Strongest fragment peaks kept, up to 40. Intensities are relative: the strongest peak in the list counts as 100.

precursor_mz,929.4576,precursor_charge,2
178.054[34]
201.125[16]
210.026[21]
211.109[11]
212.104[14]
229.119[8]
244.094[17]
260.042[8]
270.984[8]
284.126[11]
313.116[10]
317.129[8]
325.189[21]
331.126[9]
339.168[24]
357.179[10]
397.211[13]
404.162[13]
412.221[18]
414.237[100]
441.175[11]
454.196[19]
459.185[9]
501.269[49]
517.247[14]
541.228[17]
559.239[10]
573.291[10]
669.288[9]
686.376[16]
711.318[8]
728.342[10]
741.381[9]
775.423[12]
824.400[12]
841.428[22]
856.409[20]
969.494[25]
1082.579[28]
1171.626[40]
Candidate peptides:
1. EVQDSQPADISEKDLLA (0.90)
Chemical formula: C78H128N20O32; Calculated monoisotopic mass: 1856.9004 Da; Precursor mass error: +0.2 ppm; Explained intensity: 32%; Bonds covered: 5 of 16; Taxon: Kuenenia stuttgartiensis; Specificity: one end was not made by the enzyme; Order taken from the database: E1-V2, D4-S5, P7-I10, S11-A17
Peaks accounted for: [(1171.626, "y11+"), (339.168, "b3-H2O+"), (454.196, "b4-H2O+"), (541.228, "b5-H2O+"), (201.125, "a2+"), (397.211, "int(PADI)"), (775.423, "y7+"), (284.126, "int(PAD)"), (211.109, "b2-H2O+"), (559.239, "b5+"), (313.116, "int(QDS-H2O)"), (357.179, "b3+"), (459.185, "int(QDSQ)"), (331.126, "int(QDS)"), (669.288, "b6-H2O+"), (229.119, "b2+")]

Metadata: The sample comes from Candidatus Kuenenia stuttgartensis. Conditions of this sample: run type: fraction series; strain: CSTR1; material: cell extract; extract: size exclusion fraction F17 (0.5 mL); fraction: F17. Proteolysis was carried out with trypsin. Tandem mass spectra were obtained on Orbitrap Fusion by means of HCD fragmentation.